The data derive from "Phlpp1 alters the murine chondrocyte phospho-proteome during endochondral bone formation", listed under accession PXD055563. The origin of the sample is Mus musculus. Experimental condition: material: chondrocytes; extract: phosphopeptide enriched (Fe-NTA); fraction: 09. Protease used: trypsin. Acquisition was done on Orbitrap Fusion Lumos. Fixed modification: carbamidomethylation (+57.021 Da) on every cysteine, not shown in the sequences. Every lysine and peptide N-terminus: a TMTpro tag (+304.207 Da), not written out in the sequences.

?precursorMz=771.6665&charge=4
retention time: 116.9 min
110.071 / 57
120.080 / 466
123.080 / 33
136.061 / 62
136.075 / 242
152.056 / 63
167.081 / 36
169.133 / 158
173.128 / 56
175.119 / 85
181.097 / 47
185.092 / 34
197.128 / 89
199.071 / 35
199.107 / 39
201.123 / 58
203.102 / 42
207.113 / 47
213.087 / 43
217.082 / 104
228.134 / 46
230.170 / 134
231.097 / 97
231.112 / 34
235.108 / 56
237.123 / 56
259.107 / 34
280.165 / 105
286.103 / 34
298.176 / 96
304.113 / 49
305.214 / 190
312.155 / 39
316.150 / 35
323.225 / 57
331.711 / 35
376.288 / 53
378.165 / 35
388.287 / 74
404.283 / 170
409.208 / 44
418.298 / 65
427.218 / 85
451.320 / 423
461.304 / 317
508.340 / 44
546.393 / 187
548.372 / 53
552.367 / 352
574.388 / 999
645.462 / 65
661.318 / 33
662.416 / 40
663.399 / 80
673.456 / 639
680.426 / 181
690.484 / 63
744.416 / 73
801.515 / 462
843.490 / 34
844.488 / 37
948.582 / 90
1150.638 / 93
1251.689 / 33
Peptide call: VGLVQFSDTPVTEFSLDTYQTK - 99%
Precursor mass error: +0.3 ppm; Backbone bonds with an ion: 12 of 21; Protein: Collagen alpha-3(VI) chain (Col6a3, E9PWQ3); Taxon: Mus musculus; Order taken from the database: S7-D8, P10-T18
Identified fragments: 120.08 -> Imm-F; 136.08 -> Imm-Y; 169.13 -> int PV-CO; 173.13 -> int VT-CO; 181.10 -> int TP-H2O; 197.13 -> int PV; 199.07 -> int DT-H2O; 199.11 -> int TP; 201.12 -> int VT; 203.10 -> int TE-CO; 207.11 -> int FS-CO; 213.09 -> int TE-H2O; 217.08 -> int DT; 228.13 -> int VQ; 231.10 -> int TE; 235.11 -> int FS; 280.17 -> int TPV-H2O; 286.10 -> int SDT-H2O; 298.18 -> int TPV; 304.11 -> int SDT; 305.21 -> whole tag; 316.15 -> int SLD; 331.71 -> y3-H2O++; 376.29 -> a1; 378.17 -> int TEF; 404.28 -> b1; 427.22 -> int PVTE; 451.32 -> y1; 461.30 -> b2; 546.39 -> a3; 552.37 -> y2; 574.39 -> b3; 645.46 -> a4; 661.32 -> int PVTEFS; 662.42 -> y3-H2O; 663.40 -> y3-NH3; 673.46 -> b4; 680.43 -> y3; 801.52 -> b5; 843.49 -> y4; 948.58 -> b6; 1150.64 -> b8; 1251.69 -> b9